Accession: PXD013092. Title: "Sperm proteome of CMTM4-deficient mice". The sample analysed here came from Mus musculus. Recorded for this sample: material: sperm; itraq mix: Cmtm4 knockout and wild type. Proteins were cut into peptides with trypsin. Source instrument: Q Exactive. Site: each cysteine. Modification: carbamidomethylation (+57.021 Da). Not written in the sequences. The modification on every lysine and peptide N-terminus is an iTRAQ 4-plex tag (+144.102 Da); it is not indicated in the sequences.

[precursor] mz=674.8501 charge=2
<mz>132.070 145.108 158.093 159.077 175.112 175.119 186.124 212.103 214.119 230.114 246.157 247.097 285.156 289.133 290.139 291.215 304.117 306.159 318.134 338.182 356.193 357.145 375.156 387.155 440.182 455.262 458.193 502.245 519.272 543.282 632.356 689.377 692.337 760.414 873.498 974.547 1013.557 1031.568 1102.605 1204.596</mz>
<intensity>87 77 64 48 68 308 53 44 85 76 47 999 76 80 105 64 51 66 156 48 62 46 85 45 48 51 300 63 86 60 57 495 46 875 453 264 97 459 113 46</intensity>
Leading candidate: DDGQALMVLSR
Probability correct: 60%
Could also be: something else (40%)
Neutral mass: 1347.686 Da
Fragment ions: 145.108 whole tag; 158.093 y1-NH3; 175.119 y1; 375.156 b2; 974.547 y9